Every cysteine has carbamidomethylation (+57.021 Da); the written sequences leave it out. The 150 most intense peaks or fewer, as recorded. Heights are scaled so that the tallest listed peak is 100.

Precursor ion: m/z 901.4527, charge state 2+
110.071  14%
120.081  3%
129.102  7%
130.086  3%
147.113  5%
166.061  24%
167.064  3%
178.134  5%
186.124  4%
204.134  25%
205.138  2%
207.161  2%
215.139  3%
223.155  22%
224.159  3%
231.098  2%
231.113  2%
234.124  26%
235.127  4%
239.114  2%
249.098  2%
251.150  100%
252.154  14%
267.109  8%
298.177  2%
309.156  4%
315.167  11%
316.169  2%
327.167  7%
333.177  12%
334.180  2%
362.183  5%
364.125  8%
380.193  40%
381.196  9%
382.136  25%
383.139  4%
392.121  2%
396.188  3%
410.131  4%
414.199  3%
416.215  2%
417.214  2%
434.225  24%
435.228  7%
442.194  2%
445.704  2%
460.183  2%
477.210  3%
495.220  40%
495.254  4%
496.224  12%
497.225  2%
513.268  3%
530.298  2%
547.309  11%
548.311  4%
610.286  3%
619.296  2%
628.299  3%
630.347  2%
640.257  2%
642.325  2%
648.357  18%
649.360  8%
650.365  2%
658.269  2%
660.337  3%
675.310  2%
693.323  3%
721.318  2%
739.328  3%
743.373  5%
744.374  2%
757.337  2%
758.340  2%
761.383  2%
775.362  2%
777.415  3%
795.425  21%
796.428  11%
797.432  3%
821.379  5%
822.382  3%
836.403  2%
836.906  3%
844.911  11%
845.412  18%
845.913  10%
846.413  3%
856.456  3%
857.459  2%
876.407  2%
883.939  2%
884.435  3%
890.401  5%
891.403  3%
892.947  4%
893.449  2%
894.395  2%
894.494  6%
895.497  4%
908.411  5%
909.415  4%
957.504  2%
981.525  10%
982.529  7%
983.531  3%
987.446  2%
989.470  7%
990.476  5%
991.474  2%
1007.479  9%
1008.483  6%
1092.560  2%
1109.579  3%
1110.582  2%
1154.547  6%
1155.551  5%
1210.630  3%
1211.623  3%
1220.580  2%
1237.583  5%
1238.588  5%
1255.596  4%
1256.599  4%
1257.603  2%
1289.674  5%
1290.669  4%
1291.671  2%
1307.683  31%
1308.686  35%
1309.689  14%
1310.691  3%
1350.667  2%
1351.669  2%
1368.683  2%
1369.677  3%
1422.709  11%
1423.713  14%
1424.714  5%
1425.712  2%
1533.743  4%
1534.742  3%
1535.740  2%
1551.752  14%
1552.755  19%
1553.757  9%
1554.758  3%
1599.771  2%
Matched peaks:
147.113  y1
204.134  y2
333.177  y3
434.225  y4
547.309  y5
648.357  y6
795.425  y7
894.494  y8
981.525  y9
1109.579  y10
1210.630  y11
1307.683  y12
1422.709  y13
1551.752  y14
844.911  y15(2+)
251.150  b2
380.193  b3
495.220  b4
693.323  b6
821.379  b7
908.411  b8
1007.479  b9
1154.547  b10
1255.596  b11
628.299  b11(2+)
1368.683  b12
129.102  y1-18
130.086  y1-17
186.124  y2-18
315.167  y3-18
416.215  y4-18
630.347  y6-18
777.415  y7-18
1092.560  y10-17
1289.674  y12-18
1533.743  y14-18
836.403  y15-17(2+)
362.183  b3-18
477.210  b4-18
675.310  b6-18
890.401  b8-18
445.704  b8-18(2+)
989.470  b9-18
1237.583  b11-18
619.296  b11-18(2+)
1350.667  b12-18
223.155  a2
892.947  precursor-17(2+)
215.139  internal-TL
231.098  internal-TE
239.114  internal-HE-28
249.098  internal-HE-18
267.109  internal-HE
309.156  internal-PTQ-18
327.167  internal-PTQ
364.125  internal-HED-18
382.136  internal-HED
414.199  internal-PTQS
442.194  internal-DPTQ
513.268  internal-PTQSV
660.337  internal-PTQSVF
110.071  Imm-H
120.081  Imm-F
205.138  y2 13C
224.159  a2 13C
252.154  b2 13C
316.169  y3-18 13C
334.180  y3 13C
381.196  b3 13C
383.139  internal-HED 13C
435.228  y4 13C
496.224  b4 13C
497.225  b4 13C2
548.311  y5 13C
649.360  y6 13C
650.365  y6 13C2
796.428  y7 13C
797.432  y7 13C2
822.382  b7 13C
836.906  y15-17(2+) 13C
845.412  y15(2+) 13C
845.913  y15(2+) 13C2
846.413  y15(2+) 13C3
891.403  b8-18 13C
893.449  precursor-17(2+) 13C
895.497  y8 13C
909.415  b8 13C
982.529  y9 13C
983.531  y9 13C2
990.476  b9-18 13C
991.474  b9-18 13C2
1008.483  b9 13C
1110.582  y10 13C
1155.551  b10 13C
1211.623  y11 13C
1238.588  b11-18 13C
1256.599  b11 13C
1257.603  b11 13C2
1290.669  y12-18 13C
1291.671  y12-18 13C2
1308.686  y12 13C
1309.689  y12 13C2
1310.691  y12 13C3
1351.669  b12-18 13C
1369.677  b12 13C
1423.713  y13 13C
1424.714  y13 13C2
1425.712  y13 13C3
1534.742  y14-18 13C
1535.740  y14-18 13C2
1552.755  y14 13C
1553.757  y14 13C2
1554.758  y14 13C3
Proposed peptide: LHEDPTQSVFTLTEGK (firm)
Elemental formula: C79H124N20O28; Matched intensity: 87%; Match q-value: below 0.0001; Measured neutral mass: 1800.891 Da; Order not fixed by the main ion series: none

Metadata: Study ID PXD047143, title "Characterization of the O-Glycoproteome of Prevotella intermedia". The sample under study is from Prevotella intermedia ATCC 25611 = DSM 20706. The enzyme used for digestion was trypsin. Data were collected on Orbitrap Fusion Lumos.